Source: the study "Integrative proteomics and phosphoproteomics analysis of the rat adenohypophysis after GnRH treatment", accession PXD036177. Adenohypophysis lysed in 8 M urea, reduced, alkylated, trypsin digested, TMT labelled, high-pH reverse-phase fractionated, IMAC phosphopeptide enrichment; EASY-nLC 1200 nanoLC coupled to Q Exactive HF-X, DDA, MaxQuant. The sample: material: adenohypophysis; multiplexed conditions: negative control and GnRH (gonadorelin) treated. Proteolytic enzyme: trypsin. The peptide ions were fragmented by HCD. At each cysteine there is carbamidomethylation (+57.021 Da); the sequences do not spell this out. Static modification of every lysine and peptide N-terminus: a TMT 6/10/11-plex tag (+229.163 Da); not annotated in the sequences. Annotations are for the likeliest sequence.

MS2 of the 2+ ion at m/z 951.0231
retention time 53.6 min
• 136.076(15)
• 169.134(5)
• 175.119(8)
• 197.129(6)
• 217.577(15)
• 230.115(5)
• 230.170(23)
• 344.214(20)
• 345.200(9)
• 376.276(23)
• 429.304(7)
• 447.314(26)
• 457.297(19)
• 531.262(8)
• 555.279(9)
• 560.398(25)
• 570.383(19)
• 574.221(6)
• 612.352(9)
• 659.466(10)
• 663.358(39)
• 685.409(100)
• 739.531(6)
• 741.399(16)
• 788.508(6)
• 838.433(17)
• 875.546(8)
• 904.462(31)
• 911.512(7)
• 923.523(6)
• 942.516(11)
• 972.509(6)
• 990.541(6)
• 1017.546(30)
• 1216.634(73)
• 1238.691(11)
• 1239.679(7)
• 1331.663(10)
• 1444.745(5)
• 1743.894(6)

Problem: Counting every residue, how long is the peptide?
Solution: 14 residues in total.

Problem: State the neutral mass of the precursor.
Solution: First m/z − 1.00728, then × 2: 1900.032 Da.

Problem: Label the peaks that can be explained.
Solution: {"175.119": "y1", "230.170": "cleaved tag", "344.214": "b1", "429.304": "a2", "457.297": "b2", "570.383": "b3", "663.358": "y5", "685.409": "b4", "911.512": "b6", "942.516": "p-NH3++", "990.541": "y8", "1216.634": "y10", "1238.691": "b9", "1331.663": "y11", "1444.745": "y12"}

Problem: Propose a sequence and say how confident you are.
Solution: NLLDPEVLDFLNNR, probability 99%

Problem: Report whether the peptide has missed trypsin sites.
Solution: Zero missed sites.